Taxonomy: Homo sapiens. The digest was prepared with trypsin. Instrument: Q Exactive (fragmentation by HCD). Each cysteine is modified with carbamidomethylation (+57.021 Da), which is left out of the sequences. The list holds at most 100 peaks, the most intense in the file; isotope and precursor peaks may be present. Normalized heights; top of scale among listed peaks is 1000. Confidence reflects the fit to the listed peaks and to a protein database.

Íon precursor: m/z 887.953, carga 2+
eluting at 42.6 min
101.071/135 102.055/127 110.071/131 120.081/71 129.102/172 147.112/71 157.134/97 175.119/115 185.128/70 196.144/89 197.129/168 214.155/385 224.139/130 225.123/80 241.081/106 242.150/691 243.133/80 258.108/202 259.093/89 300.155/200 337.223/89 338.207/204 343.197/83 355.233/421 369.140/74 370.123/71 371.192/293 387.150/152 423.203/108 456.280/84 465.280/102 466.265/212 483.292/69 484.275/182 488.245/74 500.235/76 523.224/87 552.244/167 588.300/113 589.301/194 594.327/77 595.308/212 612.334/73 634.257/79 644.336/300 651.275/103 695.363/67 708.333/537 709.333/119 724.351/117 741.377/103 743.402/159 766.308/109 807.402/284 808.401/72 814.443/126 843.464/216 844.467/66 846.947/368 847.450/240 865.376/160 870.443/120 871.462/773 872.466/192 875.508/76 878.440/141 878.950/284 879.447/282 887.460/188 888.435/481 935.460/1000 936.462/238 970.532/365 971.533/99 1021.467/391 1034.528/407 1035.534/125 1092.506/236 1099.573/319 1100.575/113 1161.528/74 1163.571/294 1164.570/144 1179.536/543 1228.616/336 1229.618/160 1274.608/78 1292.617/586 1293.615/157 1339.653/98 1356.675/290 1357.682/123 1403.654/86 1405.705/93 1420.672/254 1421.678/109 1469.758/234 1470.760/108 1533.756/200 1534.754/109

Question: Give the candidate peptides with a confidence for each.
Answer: QLLQEEVGAVGVETM[+15.9949]R 99%

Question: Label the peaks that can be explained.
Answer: 101.071 a_1+, 102.055 imm(E), 175.119 y_1+, 214.155 a_2+, 224.139 b_2-H2O+, 225.123 b_2-NH3+, 241.081 int EE-H2O, 242.150 b_2+, 258.108 int QE, 259.093 int EE, 337.223 b_3-H2O+, 338.207 b_3-NH3+, 355.233 b_3+, 369.140 int QEE-H2O, 371.192 int LQE, 387.150 int QEE, 423.203 y_3+, 465.280 b_4-H2O+, 466.265 b_4-NH3+, 483.292 b_4+, 484.275 int LLQE, 488.245 y_4-CH4SO+, 500.235 int LQEE, 552.244 y_4+, 594.327 b_5-H2O+, 595.308 b_5-NH3+, 612.334 b_5+, 644.336 y_6-CH4SO+, 708.333 y_6+, 709.333 y_6+ iso1, 724.351 b_6-NH3+, 741.377 b_6+, 743.402 y_7-CH4SO+, 807.402 y_7+, 808.401 y_7+ iso1, 814.443 y_8-CH4SO+, 871.462 y_9-CH4SO+, 872.466 y_9-CH4SO+ iso1, 878.440 y_8+, 878.950 precursor-H2O++, 879.447 precursor-H2O++ iso1, 935.460 y_9+, 936.462 y_9+ iso1, 970.532 y_10-CH4SO+, 971.533 y_10-CH4SO+ iso1, 1034.528 y_10+, 1035.534 y_10+ iso1, 1099.573 y_11-CH4SO+, 1100.575 y_11-CH4SO+ iso1, 1163.571 y_11+, 1164.570 y_11+ iso1, 1228.616 y_12-CH4SO+, 1229.618 y_12-CH4SO+ iso1, 1274.608 y_12-H2O+, 1292.617 y_12+, 1293.615 y_12+ iso1, 1356.675 y_13-CH4SO+, 1357.682 y_13-CH4SO+ iso1, 1403.654 y_13-NH3+, 1420.672 y_13+, 1421.678 y_13+ iso1, 1469.758 y_14-CH4SO+, 1470.760 y_14-CH4SO+ iso1, 1533.756 y_14+, 1534.754 y_14+ iso1